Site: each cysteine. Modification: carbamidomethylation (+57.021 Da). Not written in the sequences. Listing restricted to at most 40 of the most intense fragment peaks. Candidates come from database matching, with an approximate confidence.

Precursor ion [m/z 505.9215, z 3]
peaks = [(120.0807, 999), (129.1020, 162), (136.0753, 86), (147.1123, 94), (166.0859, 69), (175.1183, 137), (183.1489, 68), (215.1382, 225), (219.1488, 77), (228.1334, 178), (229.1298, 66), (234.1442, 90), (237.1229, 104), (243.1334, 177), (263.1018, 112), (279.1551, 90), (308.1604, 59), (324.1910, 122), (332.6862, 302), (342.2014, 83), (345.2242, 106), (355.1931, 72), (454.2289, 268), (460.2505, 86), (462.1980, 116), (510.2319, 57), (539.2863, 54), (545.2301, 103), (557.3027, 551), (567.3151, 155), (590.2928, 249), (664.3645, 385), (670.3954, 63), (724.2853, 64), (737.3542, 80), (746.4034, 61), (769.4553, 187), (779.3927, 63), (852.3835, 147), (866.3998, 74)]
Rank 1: KYP(ox)GGAFDPLGYSK
Confidence in the match: 0.55
Precursor neutral mass: 1514.743 Da
Interpreted peaks: imm. F = 120.08, y1-H2O = 129.10, imm. Y = 136.08, y1 = 147.11, y2 = 234.14, int FD = 263.10, y6 2+ = 332.69, y4 = 454.23, y5 = 567.32, b6 = 590.29, y6 = 664.36, b7 = 737.35, y7 = 779.39, b8 = 852.38

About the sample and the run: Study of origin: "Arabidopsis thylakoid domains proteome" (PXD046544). Sampled organism(s): Arabidopsis thaliana. Experimental condition: strain: Col-0; genotype: wild type; material: thylakoid stroma lamellae fraction. Digestion: trypsin. Precursors were fragmented using HCD; instrument: Q Exactive.